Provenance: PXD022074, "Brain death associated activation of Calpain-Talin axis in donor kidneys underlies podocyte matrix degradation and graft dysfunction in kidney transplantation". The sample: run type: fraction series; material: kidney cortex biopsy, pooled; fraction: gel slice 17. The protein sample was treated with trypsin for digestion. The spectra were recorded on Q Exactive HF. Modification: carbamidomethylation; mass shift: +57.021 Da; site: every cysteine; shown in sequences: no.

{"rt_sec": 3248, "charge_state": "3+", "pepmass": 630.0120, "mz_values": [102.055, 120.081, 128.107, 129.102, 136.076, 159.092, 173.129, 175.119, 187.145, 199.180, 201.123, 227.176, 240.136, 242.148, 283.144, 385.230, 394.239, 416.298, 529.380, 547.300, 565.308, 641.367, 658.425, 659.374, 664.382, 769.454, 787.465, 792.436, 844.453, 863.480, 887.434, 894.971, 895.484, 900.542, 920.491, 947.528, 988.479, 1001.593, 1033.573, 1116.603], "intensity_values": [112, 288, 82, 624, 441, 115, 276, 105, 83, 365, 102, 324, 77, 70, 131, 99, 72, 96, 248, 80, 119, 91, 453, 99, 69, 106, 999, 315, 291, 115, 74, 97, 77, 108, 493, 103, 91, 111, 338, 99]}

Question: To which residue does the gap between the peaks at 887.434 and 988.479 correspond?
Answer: The residue mass of threonine (T) is 101.048, which matches the gap of 101.045.

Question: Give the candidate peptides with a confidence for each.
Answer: VTKEQWDTIEELIRK
Estimated confidence: firm

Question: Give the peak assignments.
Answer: imm. E = 102.055; y1-H2O = 129.102; imm. W = 159.092; a2 = 173.129; b2 = 201.123; y6-H2O^2+ = 385.230; y6^2+ = 394.239; y3 = 416.298; y4 = 529.380; y5 = 658.425; y6-H2O = 769.454; y6 = 787.465; y13^2+ = 844.453; b7 = 887.434; y14^2+ = 894.971; y7 = 900.542; b8 = 988.479; y8 = 1001.593
Probable second peptide in the scan: LLLGAGAVAYGVR (2+), giving y1 = 175.119; b2 = 227.176; y5 = 565.308; y8 = 792.436; y10 = 920.491; y11 = 1033.573